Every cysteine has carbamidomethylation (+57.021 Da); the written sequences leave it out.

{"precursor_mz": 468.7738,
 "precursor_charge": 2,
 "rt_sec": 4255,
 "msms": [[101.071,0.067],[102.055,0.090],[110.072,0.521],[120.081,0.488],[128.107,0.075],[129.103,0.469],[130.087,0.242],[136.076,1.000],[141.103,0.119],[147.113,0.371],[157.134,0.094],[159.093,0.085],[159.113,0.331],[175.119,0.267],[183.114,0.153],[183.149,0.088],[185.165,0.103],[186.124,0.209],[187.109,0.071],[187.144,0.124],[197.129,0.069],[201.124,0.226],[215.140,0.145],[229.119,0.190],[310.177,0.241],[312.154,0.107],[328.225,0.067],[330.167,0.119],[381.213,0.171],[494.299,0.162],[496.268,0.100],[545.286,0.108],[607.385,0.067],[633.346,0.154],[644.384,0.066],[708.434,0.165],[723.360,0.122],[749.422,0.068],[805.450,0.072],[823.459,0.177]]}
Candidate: LDTLLAYK, probability 0.99
Chemical formula: C44H73N9O13
Mass error: +0.3 ppm
Matched intensity: 55%
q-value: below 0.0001
Source protein: beta-N-acetylhexosaminidase (A0A8R2AIL7)
Residues: 205-212
Precursor neutral mass: 935.533 Da
Order not shown by the fragments: none
Fragment assignments: y1 (147.11), y2 (310.18), y3 (381.21), y4 (494.30), y5 (607.39), y6 (708.43), y7 (823.46), b2 (229.12), b3 (330.17), y1-H2O (129.10), y1-NH3 (130.09), y7-H2O (805.45), b3-H2O (312.15), a2 (201.12), int. TL-CO (187.14), int. TL-H2O (197.13), int. TL (215.14), int. TLL (328.23), immonium Y (136.08)

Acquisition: Organism of origin: Bombyx mori. Sample details: material: whole animal; time: pupa, day 3 post-pupation; stage: pupa. The protein sample was treated with trypsin for digestion. Fragment spectra were generated by HCD and measured on Orbitrap Exploris 480.